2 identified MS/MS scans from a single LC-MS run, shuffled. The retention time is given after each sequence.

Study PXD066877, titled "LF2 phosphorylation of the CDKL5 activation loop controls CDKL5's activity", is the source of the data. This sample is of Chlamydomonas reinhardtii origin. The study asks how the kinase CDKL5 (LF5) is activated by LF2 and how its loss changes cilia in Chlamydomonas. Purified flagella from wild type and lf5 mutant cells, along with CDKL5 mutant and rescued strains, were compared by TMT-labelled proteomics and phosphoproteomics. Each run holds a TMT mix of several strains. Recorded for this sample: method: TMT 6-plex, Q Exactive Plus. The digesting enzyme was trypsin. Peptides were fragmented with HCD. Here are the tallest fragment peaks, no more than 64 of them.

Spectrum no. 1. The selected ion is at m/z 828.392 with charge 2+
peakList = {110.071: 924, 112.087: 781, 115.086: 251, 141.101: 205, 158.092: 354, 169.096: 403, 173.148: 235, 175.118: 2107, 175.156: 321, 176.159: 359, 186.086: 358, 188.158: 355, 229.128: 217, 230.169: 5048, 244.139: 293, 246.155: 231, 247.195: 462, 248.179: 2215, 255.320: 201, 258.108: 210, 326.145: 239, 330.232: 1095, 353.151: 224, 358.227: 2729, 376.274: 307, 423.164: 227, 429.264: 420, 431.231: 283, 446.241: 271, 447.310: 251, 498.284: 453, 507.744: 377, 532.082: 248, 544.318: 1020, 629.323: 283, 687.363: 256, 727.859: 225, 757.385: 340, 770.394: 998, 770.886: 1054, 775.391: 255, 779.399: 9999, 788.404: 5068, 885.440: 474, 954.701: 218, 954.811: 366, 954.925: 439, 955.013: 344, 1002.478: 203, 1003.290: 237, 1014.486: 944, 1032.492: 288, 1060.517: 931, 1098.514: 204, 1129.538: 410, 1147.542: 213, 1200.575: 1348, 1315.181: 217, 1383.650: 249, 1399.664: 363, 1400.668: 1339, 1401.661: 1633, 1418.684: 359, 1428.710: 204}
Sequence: [TMT6plex]-QAS[Phospho]MQQELANAR (99%)
Fragment ions: 779.40 precursor-H3PO4^2+, 230.17 whole tag, 358.23 b1, 175.12 y1, 1200.58 y11-H3PO4, 330.23 a1, 544.32 y5, 1014.49 b7-H3PO4, 1060.52 y9, 112.09 Imm-R-NH3, 885.44 b6-H3PO4, 498.28 b3-H3PO4, 429.26 b2, 1129.54 y10-H3PO4, 186.09 int AN, 158.09 y1-NH3, 757.39 b5-H3PO4, 431.23 y4, 629.32 b4-H3PO4, 246.16 y2, 229.13 y2-NH3, 258.11 int QE
Retention time: 220.2 min

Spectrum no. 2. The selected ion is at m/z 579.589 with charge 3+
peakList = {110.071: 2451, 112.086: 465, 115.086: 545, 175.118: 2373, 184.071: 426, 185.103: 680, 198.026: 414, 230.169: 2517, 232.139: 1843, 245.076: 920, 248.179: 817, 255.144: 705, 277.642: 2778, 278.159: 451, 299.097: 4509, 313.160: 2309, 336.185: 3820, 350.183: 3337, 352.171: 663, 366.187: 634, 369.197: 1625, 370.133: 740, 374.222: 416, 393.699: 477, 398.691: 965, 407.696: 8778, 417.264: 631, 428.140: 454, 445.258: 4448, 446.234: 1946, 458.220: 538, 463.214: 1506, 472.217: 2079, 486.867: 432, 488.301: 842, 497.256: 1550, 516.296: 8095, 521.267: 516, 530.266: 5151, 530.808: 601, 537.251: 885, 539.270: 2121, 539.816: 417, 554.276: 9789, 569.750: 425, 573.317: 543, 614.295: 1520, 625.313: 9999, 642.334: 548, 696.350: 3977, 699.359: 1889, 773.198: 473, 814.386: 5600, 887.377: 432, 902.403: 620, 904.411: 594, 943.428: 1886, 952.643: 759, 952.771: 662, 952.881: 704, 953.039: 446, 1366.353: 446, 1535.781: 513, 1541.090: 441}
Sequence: [TMT6plex]-GSAAGS[Phospho]GDEAAGGAHGR (99%)
Fragment ions: 625.31 y7, 554.28 y6, 516.30 b4, 814.39 b8-H3PO4, 445.26 b3, 696.35 y8, 277.64 y6^2+, 230.17 whole tag, 110.07 Imm-H, 175.12 y1, 313.16 y7^2+, 699.36 b7-H3PO4, 943.43 b9-H3PO4, 232.14 y2, 369.20 y3, 497.26 y5, 245.08 int DE, 537.25 y6-NH3, 488.30 a4, 185.10 y3^2+, 352.17 y3-NH3, 417.26 a3, 642.33 b6-H3PO4, 573.32 b5, 112.09 Imm-R-NH3, 374.22 b2
Retention time: 91.2 min